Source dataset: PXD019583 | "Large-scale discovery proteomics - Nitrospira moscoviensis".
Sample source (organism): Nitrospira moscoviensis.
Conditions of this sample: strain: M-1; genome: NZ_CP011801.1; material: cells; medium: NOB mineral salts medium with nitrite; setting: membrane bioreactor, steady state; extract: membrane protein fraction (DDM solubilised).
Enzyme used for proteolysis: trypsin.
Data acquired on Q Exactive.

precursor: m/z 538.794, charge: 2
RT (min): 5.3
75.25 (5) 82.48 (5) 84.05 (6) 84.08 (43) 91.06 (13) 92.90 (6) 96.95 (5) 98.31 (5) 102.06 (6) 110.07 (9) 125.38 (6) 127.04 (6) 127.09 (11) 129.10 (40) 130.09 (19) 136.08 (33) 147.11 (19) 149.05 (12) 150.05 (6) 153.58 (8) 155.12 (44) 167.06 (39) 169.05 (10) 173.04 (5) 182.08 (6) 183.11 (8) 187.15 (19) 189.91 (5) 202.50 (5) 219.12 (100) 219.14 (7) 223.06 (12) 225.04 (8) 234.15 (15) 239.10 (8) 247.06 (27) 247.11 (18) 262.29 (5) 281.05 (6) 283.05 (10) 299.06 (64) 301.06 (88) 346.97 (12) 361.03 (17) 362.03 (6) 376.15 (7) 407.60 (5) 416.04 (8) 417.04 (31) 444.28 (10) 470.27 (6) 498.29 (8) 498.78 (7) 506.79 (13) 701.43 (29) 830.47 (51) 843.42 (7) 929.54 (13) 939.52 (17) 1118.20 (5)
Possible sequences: {"M(+15.99)VETRPLSK": "secure"}
Mods: oxidation on M1 | Chemical formula: C45H81N13O15S | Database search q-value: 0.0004 | Source protein: Small ribosomal subunit protein uS17 (rpsQ, A0A0K2G9L5) | Species: Nitrospira moscoviensis
Ions assigned:
75.25 (5)(none) 82.48 (5)(none) 84.05 (6)(immonium E-H2O) 84.08 (43)(immonium K-NH3) 91.06 (13)(none) 92.90 (6)(none) 96.95 (5)(none) 98.31 (5)(none) 102.06 (6)(immonium E) 110.07 (9)(none) 125.38 (6)(none) 127.04 (6)(none) 127.09 (11)(none) 129.10 (40)(y1-H2O) 130.09 (19)(y1-NH3) 136.08 (33)(none) 147.11 (19)(y1) 149.05 (12)(none) 150.05 (6)(none) 153.58 (8)(none) 155.12 (44)(none) 167.06 (39)(none) 169.05 (10)(none) 173.04 (5)(none) 182.08 (6)(none) 183.11 (8)(b2-CH4SO) 187.15 (19)(none) 189.91 (5)(none) 202.50 (5)(none) 219.12 (100)(a2) 219.14 (7)(none) 223.06 (12)(none) 225.04 (8)(none) 234.15 (15)(y2) 239.10 (8)(none) 247.06 (27)(none) 247.11 (18)(b2) 262.29 (5)(none) 281.05 (6)(none) 283.05 (10)(none) 299.06 (64)(none) 301.06 (88)(none) 346.97 (12)(none) 361.03 (17)(none) 362.03 (6)(none) 376.15 (7)(b3) 407.60 (5)(none) 416.04 (8)(none) 417.04 (31)(none) 444.28 (10)(y4) 470.27 (6)(none) 498.29 (8)(none) 498.78 (7)(none) 506.79 (13)(prec-CH4SO 2+) 701.43 (29)(y6) 830.47 (51)(y7) 843.42 (7)(none) 929.54 (13)(y8) 939.52 (17)(none) 1118.20 (5)(none)